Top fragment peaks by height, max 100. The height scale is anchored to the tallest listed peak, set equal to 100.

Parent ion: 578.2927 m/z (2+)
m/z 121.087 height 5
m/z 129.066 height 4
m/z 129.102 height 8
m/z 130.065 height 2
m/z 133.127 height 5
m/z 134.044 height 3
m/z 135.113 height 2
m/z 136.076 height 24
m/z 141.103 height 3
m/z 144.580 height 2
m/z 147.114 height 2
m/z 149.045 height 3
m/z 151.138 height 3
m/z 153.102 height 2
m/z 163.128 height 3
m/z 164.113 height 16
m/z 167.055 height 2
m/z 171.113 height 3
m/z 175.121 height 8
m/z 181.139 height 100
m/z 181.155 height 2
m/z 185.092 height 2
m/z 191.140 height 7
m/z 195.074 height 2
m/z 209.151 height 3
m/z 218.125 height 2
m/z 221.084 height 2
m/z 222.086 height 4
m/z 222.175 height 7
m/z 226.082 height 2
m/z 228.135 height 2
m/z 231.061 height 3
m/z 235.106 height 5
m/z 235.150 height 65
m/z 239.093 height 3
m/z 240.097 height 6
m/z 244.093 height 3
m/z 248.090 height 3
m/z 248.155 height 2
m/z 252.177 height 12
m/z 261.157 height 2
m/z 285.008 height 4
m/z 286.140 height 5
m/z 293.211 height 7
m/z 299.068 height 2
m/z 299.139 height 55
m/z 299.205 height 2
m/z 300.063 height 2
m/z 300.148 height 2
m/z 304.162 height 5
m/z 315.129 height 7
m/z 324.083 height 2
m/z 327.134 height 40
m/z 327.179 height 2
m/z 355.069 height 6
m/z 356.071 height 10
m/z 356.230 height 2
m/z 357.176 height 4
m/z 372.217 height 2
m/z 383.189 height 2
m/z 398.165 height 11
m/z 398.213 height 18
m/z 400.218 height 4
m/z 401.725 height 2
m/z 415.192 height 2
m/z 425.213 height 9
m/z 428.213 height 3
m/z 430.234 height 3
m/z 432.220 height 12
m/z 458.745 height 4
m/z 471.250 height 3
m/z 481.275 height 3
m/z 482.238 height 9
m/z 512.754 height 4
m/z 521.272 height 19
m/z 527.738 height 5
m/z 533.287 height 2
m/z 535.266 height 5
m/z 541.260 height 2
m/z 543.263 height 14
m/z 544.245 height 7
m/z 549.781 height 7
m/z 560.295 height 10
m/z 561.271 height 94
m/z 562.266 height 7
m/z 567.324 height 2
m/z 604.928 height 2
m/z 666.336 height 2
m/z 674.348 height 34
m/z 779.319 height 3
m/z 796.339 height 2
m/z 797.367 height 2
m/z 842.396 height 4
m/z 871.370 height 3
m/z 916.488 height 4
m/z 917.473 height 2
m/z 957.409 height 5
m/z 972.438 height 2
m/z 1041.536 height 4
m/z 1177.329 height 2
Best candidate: [Gln->pyro-Glu]-QQK[GG]IEQER (very strong)
Mods: cyclisation to pyroglutamate on the N-terminus and a diglycine remnant of ubiquitin on K3
Theoretical neutral mass: 1154.5680 Da
Mass error: +2.5 ppm
Intensity explained: 23%
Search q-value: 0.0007
Stretches of unproven order: Q1-Q2
Annotation:
y4 561.27
y5 674.35
y3 432.22
b3 482.24
y1 175.12
y4-NH3 544.25
b2 240.10
y2 304.16
y6++ 458.75
y6 916.49
b2-H2O 222.09
y3-NH3 415.19

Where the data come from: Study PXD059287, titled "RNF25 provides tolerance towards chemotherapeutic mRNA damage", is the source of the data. The sample comes from Homo sapiens. Enzyme used for proteolysis: trypsin. The instrument in this experiment was Q Exactive Plus; ions were fragmented by HCD.